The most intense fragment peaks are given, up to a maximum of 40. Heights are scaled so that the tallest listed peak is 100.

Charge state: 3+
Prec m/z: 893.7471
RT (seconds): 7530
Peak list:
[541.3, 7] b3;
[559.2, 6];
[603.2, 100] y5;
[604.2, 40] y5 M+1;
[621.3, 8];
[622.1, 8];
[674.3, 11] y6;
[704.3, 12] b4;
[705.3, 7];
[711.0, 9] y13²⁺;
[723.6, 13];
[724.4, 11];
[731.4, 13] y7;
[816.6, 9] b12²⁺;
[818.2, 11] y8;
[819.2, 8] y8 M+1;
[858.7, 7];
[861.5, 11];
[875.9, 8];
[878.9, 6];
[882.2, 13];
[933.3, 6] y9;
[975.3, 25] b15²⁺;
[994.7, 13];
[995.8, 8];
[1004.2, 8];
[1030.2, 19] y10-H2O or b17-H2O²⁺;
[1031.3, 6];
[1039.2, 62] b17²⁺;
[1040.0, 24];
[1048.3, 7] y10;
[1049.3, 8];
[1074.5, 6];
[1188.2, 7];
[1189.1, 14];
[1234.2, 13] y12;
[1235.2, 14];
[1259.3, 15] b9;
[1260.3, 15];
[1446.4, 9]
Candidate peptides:
  [TMT6plex]-TPLYGQPSWWGEDDSGAPSEDR | fairly confident, 90%
PTMs: a TMT 6/10/11-plex tag on the N-terminus
Elemental formula: C115[13C]4H168N29[15N]O41
Calculated monoisotopic mass: 2678.2088 Da
Precursor mass error: +4.0 ppm
Share of listed intensity explained: 61%
Bonds covered: 10 of 21
Taxon: Mus musculus

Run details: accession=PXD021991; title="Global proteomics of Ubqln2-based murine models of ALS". Organisms in this study: Homo sapiens and Mus musculus. Sample details: material: hippocampus; tmt channels: Ubqln2 knockout and wild type littermates mixed; method: TMT10-plex SPS-MS3, Orbitrap Fusion; fraction: 4. Digestion was done with trypsin. Which fragmentation method? CID. Fragment tolerance: 0.5 m/z.